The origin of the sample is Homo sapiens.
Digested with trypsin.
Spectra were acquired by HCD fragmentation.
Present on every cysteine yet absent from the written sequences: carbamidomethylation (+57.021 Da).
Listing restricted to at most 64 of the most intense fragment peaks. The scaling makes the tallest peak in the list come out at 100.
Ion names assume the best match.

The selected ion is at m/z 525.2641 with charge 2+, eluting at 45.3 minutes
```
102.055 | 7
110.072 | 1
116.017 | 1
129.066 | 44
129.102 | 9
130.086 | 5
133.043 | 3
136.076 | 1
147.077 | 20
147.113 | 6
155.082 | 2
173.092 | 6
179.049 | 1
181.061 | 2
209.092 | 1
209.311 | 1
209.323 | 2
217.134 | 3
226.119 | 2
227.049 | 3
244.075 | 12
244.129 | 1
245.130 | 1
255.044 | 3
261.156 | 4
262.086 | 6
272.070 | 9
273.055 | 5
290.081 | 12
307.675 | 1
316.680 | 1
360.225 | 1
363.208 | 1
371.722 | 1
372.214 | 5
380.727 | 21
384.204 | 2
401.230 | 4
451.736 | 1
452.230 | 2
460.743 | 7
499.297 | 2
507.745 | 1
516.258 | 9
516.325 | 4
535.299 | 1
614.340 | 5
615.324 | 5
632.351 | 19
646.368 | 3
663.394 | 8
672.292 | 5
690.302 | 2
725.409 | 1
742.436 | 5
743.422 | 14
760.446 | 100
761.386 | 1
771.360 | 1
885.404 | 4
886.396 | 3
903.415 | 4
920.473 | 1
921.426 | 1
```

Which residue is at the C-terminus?
Lysine (K).

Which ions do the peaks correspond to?
102.055,a1
129.102,y1-H2O
130.086,y1-NH3
133.043,immonium C(cam)
147.113,y1
217.134,internal PF-CO
244.129,y2-NH3
245.130,internal PF
261.156,y2
262.086,a2
272.070,b2-H2O
290.081,b2
360.225,y3
372.214,y6-NH3^2+
380.727,y6^2+
401.230,internal PFR
452.230,y7-NH3^2+
460.743,y7^2+
499.297,y4-NH3
516.258,precursor-H2O^2+
516.325,y4
614.340,internal PFRVN
646.368,y5-NH3
663.394,y5
672.292,b5-H2O
690.302,b5
743.422,y6-NH3
760.446,y6
771.360,b6-H2O
885.404,b7-H2O
886.396,b7-NH3
903.415,b7
920.473,y7

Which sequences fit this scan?
ECPFRVNK
Chance of being right: 99%

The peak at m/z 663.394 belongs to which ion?
The identity of the m/z 663.394 peak is y5: the last 5 residues (FRVNK), charge 1+.

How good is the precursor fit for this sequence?
Calculation gives m/z 525.2635, hence an error of +1.2 ppm.